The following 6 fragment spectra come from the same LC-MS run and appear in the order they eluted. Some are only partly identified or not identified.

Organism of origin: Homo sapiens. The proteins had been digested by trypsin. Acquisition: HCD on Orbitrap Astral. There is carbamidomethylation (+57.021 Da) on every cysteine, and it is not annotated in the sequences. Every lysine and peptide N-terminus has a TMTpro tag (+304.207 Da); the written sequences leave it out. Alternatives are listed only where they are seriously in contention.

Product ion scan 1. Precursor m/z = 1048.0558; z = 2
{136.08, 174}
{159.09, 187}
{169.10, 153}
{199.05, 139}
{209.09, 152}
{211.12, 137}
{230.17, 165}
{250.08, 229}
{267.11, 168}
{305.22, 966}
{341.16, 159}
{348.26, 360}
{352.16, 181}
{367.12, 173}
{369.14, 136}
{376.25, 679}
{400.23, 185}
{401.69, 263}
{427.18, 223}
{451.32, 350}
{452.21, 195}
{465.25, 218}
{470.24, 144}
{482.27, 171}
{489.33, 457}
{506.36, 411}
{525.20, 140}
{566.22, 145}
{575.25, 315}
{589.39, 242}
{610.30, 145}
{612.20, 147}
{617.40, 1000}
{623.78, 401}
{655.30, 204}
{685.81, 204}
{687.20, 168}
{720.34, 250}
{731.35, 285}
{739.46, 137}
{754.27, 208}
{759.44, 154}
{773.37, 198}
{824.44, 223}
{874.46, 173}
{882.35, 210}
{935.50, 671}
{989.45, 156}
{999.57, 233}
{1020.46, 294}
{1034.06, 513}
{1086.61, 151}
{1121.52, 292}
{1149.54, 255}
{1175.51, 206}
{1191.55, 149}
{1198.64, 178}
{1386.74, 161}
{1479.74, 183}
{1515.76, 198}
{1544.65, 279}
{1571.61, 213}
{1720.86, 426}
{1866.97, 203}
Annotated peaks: 451.32 is y1; 824.44 is y4; 376.25 is b1; 489.33 is b2; 617.40 is b3; 1515.76 is b11; 1121.52 is y7-H2O; 731.35 is y10-NH3(2+); 589.39 is a3; 655.30 is int PLEEGE; 305.22 is whole tag
Proposed peptides: {"ALQPLEEGEDEEK": 0.98}
Precursor error: -0.3 ppm
Explained intensity: 30%
Bonds covered: 6 of 12
Protein match: Major vault protein (MVP, Q14764)
Position in protein: 336-348
Protein's organism: Homo sapiens

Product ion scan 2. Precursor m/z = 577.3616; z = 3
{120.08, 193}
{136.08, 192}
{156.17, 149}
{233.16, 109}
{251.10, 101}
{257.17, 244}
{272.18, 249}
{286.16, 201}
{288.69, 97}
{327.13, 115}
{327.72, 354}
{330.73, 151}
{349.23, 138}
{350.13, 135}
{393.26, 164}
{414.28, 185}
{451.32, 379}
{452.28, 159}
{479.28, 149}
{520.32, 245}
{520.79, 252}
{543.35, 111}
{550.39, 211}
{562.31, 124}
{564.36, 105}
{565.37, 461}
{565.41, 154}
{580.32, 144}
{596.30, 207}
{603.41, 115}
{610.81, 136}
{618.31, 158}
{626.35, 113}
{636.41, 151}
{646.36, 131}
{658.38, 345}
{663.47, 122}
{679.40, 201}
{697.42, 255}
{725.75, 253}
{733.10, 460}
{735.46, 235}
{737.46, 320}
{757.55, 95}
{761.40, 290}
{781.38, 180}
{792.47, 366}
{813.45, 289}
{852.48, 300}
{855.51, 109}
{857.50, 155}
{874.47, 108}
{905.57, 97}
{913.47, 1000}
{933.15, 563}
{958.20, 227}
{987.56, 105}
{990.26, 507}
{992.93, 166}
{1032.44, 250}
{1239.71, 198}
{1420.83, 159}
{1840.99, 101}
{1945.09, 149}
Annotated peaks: 451.32 is y1; 565.37 is y2; 580.32 is b3; 679.40 is b4; 792.47 is b5; 905.57 is b6; 562.31 is b3-H2O; 120.08 is immonium F
Proposed peptides: {"STSVILFLNK": 0.90}
Precursor error: -0.3 ppm
Explained intensity: 14%
Bonds covered: 6 of 9
Protein match: Guanine nucleotide-binding protein subunit alpha-15 (GNA15, P30679)
Position in protein: 269-278
Protein's organism: Homo sapiens

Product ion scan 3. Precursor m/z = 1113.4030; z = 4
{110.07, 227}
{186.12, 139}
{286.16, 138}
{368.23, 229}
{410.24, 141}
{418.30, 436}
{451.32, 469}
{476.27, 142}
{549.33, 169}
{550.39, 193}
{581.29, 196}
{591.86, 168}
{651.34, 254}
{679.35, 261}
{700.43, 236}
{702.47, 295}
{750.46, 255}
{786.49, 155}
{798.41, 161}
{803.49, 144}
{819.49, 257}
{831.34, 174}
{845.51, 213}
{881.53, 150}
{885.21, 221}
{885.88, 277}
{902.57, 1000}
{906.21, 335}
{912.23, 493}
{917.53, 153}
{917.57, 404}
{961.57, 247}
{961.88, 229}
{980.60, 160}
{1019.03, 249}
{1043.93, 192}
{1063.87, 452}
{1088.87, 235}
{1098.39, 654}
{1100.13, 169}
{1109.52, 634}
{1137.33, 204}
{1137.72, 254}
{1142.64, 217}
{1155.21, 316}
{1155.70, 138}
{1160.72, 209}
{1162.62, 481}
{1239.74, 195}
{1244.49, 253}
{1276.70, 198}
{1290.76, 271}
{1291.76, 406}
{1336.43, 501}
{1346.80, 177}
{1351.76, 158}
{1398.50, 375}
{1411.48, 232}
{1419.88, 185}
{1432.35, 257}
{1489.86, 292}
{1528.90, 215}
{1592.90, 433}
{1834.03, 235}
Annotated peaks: 451.32 is y1; 550.39 is y2; 881.53 is y5; 980.60 is y6; 1290.76 is y9; 418.30 is b1; 803.49 is b6; 902.57 is b7; 1155.70 is b10; 1592.90 is y12-NH3; 1137.72 is b10-H2O; 1239.74 is b20-H2O(2+); 410.24 is int PVNV; 1291.76 is y9 13C
Proposed peptides: {"IGGIGTVPVGRVETGVLKPGM(+15.99)VVTFAPVNVTTEVK": 0.90}
Precursor error: -0.6 ppm
Explained intensity: 25%
Bonds covered: 9 of 34

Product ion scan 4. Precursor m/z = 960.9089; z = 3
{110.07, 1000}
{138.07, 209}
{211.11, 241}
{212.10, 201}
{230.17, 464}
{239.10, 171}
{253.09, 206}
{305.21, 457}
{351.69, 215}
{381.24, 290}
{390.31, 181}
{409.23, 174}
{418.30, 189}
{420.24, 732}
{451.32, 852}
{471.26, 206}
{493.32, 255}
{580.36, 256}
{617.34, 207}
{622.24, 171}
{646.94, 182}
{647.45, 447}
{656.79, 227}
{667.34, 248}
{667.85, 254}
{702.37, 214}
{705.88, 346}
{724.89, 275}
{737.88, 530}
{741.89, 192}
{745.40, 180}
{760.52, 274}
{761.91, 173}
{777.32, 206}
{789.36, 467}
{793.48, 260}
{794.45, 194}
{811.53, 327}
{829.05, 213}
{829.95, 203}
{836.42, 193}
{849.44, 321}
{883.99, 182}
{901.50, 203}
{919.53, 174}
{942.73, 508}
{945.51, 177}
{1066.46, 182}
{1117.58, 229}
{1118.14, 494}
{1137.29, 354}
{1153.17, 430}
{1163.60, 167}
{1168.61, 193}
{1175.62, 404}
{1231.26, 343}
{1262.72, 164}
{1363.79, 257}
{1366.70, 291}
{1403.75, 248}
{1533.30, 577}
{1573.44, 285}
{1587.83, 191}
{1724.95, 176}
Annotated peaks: 451.32 is y1; 647.45 is y3; 760.52 is y8(2+); 829.05 is y9(2+); 1231.26 is y16(2+); 420.24 is b1; 702.37 is b4; 849.44 is b5; 737.88 is b10(2+); 1587.83 is b11; 901.50 is b13(2+); 945.51 is b6-NH3; 836.42 is b12-NH3(2+); 110.07 is immonium H; 305.21 is whole tag
Proposed peptides: {"DPNAFLFDHLLTLKPVK": 0.99}
Precursor error: -1.6 ppm
Explained intensity: 33%
Bonds covered: 10 of 16
Protein match: Eukaryotic translation initiation factor 3 subunit M (EIF3M, Q7L2H7)
Position in protein: 214-230
Protein's organism: Homo sapiens

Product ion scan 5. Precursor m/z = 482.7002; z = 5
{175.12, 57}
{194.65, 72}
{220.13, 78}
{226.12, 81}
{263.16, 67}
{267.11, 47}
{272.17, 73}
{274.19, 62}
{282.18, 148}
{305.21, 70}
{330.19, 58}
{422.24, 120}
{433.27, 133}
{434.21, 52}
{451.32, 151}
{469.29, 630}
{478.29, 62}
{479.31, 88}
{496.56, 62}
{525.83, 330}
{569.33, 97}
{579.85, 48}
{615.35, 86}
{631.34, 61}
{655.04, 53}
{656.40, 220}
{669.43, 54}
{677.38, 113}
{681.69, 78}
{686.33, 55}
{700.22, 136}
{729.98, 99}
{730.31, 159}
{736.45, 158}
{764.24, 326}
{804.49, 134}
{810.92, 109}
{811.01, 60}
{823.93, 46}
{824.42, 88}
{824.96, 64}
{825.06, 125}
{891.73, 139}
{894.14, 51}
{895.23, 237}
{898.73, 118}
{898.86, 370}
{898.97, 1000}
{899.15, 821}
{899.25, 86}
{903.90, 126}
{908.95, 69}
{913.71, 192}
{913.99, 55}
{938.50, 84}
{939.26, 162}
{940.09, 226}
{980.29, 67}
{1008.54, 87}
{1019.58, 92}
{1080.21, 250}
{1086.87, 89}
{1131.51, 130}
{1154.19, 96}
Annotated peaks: 451.32 is y1; 272.17 is b2(2+); 656.40 is b3; 469.29 is b6(2+); 525.83 is b7(2+); 677.38 is y3-NH3; 615.35 is y8-NH3(2+); 263.16 is b2-H2O(2+); 736.45 is b11-H2O(2+); 305.21 is whole tag
Proposed peptides: {"THLPLALLPQTLLDQK": 0.90}
Precursor error: -0.2 ppm
Explained intensity: 20%
Bonds covered: 5 of 15

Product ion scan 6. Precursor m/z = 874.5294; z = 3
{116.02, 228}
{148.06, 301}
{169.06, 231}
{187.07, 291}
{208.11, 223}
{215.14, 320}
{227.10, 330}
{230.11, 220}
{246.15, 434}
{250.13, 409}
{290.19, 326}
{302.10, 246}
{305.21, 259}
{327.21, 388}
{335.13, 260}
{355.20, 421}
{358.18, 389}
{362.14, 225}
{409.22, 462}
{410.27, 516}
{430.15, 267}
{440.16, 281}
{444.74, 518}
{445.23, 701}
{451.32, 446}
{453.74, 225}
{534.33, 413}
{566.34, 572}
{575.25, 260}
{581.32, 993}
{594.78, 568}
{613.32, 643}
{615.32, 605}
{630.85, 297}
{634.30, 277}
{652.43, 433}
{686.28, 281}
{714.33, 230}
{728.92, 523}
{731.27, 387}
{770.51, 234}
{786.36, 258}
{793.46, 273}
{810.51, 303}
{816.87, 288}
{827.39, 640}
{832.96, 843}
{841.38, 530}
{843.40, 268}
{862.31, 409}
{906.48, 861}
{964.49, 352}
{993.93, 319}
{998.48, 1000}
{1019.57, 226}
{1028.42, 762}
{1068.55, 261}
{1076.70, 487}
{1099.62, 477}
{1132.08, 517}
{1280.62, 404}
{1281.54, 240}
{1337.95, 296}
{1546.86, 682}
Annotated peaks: 451.32 is y1; 1076.70 is y7; 906.48 is b6; 1019.57 is b7; 305.21 is whole tag
Proposed peptides: {"VSQSEALQILTAASILQIK": 0.60, "other": 0.40}